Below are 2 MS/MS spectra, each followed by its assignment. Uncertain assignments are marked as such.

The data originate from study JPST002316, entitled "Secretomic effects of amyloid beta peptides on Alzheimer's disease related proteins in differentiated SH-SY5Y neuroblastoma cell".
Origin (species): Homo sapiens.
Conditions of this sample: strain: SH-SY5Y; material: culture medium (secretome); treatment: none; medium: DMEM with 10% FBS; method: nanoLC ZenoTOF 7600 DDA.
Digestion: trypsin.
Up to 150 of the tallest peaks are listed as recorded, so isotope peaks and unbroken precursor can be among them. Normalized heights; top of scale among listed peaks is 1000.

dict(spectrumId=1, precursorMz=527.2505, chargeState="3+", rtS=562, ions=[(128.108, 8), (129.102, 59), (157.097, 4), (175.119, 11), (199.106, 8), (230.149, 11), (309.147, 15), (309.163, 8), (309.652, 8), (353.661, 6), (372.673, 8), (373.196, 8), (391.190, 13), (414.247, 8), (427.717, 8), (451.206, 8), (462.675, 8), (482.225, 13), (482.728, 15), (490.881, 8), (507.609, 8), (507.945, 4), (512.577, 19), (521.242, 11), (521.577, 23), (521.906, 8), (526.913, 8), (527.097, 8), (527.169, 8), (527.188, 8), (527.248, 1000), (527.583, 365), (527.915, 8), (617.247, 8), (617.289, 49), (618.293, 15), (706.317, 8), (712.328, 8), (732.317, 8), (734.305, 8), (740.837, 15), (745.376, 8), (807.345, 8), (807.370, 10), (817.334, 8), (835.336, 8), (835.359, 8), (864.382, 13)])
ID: VGTRC(cam)C(cam)TKPESER [almost certain, 99%]
What each peak is: y1+ +R at 175.119 | y3+ +SE at 391.190 | y5+ +PE at 617.289 | y5++ at 309.147 | y6+ +K at 745.376 | y6++ at 373.196 | y11++ at 712.328 | y12++ +G at 740.837 | b2+ +VG at 157.097 | b4+ +TR at 414.247 | b6+ +C(cam)C(cam) at 734.305 | b7+ +T at 835.359 | b8++ +K at 482.225 | y12-NH3++ at 732.317 | b7-H2O+ at 817.334 | a2+ at 129.102 | a3+ at 230.149 | a6+ at 706.317 | precursor-H2O+++ at 521.242 | precursor-NH3+++ at 521.577 | precursor+++ at 527.248 | y5++ isotope at 309.652 | b8++ isotope at 482.728 | precursor+++ isotope at 527.583 | precursor+++ 2nd isotope at 527.915 | y5+ isotope at 618.293

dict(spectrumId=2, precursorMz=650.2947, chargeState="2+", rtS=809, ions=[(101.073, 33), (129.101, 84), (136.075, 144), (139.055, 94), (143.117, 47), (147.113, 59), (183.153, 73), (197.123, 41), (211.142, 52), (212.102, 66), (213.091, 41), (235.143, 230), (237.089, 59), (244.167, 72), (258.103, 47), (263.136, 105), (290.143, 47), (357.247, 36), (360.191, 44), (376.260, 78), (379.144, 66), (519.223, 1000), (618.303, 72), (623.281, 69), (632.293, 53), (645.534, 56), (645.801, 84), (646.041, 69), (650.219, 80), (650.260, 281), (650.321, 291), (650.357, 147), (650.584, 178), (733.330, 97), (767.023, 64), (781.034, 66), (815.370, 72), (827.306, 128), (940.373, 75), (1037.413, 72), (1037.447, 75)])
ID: no confident match